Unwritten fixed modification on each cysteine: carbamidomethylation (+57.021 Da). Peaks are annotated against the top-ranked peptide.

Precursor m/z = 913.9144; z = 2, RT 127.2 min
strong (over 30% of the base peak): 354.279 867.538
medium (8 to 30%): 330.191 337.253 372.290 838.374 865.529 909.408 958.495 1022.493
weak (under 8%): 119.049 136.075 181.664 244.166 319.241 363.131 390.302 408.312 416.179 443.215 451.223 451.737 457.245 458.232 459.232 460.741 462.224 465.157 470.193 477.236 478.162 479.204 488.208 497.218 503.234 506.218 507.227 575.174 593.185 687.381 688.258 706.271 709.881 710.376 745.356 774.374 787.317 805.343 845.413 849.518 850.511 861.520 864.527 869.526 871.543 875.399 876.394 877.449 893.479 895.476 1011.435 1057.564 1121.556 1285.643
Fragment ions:
838.374  y8
909.408  y9 +A
1022.493  y10 +L
1121.556  y11 +V
363.131  b3 +SGW[Dioxidation]
478.162  b4 +D
593.185  b5 +D
706.271  b6 +L
805.343  b7 +V
774.374  y8-CH4SO
845.413  y9-CH4SO
958.495  y10-CH4SO
503.234  y10-NH3²⁺
1057.564  y11-CH4SO
575.174  b5-H2O
688.258  b6-H2O
787.317  b7-H2O
Proposed sequence: SGW[Dioxidation]DDLVLAGGVESM[Oxidation]SR
Conf.: tentative
Close rivals: none close
Neutral mass: 1825.814 Da

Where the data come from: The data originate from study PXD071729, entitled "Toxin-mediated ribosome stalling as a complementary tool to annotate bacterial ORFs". Material from Mycobacterium tuberculosis H37Rv was analysed. The protein sample was treated with trypsin for digestion. The instrument was Orbitrap Eclipse.